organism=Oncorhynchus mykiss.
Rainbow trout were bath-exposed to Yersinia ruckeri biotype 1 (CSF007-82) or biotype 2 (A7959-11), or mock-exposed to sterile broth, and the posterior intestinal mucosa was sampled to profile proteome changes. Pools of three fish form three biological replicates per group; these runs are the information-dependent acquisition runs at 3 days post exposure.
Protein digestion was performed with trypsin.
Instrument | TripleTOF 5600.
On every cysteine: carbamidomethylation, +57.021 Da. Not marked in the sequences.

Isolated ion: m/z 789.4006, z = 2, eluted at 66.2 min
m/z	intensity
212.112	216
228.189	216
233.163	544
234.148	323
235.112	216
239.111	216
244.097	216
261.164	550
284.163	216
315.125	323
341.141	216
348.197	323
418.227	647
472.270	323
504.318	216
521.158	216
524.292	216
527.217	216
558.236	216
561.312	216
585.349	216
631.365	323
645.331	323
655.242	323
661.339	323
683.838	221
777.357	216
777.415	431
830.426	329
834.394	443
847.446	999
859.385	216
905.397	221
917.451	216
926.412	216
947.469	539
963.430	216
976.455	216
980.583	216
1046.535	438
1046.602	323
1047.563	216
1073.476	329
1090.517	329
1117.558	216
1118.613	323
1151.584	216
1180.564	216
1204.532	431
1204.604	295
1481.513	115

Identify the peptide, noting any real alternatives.
LFINNEWQDAISK
Reliability: 99%

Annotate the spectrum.
234.148 (y2+); 661.339 (y6+); 847.446 (y7+); 976.455 (y8+); 1090.517 (y9+); 261.164 (b2+); 917.451 (b7+); 1073.476 (y9-NH3+); 233.163 (a2+)

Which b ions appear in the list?
b2 and b7.

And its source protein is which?
aldehyde dehydrogenase (NAD(+)) (A0A8C7S8J0), residues 40 to 52; it is shared, with other genes numbering 10.

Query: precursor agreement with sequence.
Theoretical m/z 789.4016; mass error -1.2 ppm.